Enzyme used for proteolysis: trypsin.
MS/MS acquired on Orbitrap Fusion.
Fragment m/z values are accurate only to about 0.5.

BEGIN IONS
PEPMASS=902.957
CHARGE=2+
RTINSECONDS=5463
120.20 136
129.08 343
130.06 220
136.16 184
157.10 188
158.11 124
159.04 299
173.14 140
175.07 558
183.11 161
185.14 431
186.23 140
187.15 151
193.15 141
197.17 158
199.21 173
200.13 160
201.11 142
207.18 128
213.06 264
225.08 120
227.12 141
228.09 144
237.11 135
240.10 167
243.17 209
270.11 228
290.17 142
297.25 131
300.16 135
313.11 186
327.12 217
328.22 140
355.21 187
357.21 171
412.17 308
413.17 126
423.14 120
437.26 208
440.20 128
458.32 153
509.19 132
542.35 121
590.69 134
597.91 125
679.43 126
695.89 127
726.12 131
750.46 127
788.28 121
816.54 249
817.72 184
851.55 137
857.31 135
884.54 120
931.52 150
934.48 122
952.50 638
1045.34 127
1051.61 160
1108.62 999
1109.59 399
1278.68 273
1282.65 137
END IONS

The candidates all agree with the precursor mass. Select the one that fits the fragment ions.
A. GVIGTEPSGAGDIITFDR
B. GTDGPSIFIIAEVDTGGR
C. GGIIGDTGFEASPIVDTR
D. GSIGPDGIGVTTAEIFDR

Option D: GSIGPDGIGVTTAEIFDR. Per candidate, the matched b and y ions number 6 for A, 2 for B, 2 for C and 11 for D.

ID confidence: 0.99
Assignments: 120.20 (imm. F); 157.10 (y1-H2O+); 175.07 (y1+); 240.10 (b3-H2O+); 290.17 (y2+); 297.25 (b4-H2O+); 412.17 (b5+); 437.26 (y3+); 509.19 (b6-H2O+); 679.43 (y5+ or b8-H2O+); 750.46 (y6+); 851.55 (y7+); 934.48 (y8-H2O+); 952.50 (y8+); 1051.61 (y9+); 1108.62 (y10+); 1109.59 (y10+ 13C); 1278.68 (y12+)